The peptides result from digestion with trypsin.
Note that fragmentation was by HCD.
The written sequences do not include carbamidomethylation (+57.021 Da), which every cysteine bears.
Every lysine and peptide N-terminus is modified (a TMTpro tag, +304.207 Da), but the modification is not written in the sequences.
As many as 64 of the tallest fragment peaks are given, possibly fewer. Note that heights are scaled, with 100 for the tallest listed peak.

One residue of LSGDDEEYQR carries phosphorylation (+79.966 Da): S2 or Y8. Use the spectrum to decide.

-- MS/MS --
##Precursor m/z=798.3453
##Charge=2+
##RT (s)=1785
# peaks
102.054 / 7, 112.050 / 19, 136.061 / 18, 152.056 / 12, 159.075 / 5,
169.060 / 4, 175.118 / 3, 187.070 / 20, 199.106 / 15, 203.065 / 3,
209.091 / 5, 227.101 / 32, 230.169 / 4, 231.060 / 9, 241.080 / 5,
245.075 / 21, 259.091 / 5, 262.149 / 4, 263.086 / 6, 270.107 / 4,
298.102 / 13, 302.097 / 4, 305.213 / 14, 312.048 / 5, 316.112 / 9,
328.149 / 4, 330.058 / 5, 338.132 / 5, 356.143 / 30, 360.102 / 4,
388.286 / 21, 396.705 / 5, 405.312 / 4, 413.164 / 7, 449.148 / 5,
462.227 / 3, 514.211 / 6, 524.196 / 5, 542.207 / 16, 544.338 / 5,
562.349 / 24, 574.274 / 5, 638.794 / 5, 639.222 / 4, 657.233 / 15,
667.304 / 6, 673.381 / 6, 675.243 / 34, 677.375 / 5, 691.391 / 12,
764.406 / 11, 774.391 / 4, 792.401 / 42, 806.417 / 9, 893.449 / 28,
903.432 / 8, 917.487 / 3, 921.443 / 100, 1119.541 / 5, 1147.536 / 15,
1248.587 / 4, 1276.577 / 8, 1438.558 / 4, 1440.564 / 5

A fit to y4 at 675.243, b5 at 792.401 and b6 at 921.443 is obtained with Y8 and not with S2. The peptide is LSGDDEEY[+79.9663]QR; the site is Y8.

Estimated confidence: 0.95
Peak labels: {"y1": 175.118, "y4": 675.243, "b3": 562.349, "b4": 677.375, "b5": 792.401, "b6": 921.443, "y4-H2O": 657.233, "b3-H2O": 544.338, "b5-H2O": 774.391, "b6-H2O": 903.432, "a5": 764.406, "a6": 893.449, "int(DDE)": 360.102, "immonium E": 102.054, "intact tag": 305.213}